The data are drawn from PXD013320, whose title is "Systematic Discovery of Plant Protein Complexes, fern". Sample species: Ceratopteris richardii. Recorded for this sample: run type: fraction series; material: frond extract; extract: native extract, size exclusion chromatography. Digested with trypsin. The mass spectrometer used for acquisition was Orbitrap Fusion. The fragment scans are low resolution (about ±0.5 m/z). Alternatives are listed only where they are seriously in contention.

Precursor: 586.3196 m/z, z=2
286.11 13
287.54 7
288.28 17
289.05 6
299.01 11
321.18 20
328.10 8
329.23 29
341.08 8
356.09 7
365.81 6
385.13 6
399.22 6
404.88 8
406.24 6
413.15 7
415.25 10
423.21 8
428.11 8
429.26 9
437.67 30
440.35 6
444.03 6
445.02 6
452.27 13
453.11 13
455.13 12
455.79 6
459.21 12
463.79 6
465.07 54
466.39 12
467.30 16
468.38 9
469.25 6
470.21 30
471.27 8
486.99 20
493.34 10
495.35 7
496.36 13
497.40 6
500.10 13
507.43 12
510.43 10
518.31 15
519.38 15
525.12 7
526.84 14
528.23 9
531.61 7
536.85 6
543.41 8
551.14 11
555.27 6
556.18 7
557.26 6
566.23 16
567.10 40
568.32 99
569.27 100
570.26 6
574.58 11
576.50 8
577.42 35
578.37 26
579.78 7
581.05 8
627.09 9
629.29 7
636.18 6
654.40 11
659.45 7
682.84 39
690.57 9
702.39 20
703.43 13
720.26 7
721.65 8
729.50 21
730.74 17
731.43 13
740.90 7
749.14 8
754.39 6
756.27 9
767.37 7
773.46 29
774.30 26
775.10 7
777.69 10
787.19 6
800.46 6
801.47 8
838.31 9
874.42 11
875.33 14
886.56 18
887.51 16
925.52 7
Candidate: DAVLALADDLR [probable]
Modifications: none; Elemental formula: C50H86N14O18; Monoisotopic mass: 1170.6245 Da; Mass error: +0.2 ppm; Backbone bonds with an ion: 6 of 10; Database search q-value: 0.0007; Protein match: Tyrosinase copper-binding domain-containing protein (KP509_03G065100, A0A8T2V3L4); Position in protein: 193-203; Organism: Ceratopteris richardii; Precursor neutral mass: 1170.625 Da
Peak identities:
577.42 → p-H2O^2
470.21 → b5
773.46 → y7
702.39 → y6
886.56 → y8
288.28 → y2
518.31 → y4
452.27 → b5-H2O
286.11 → b3
654.40 → b7
493.34 → y9^2
471.27 → b5 M+1
399.22 → b4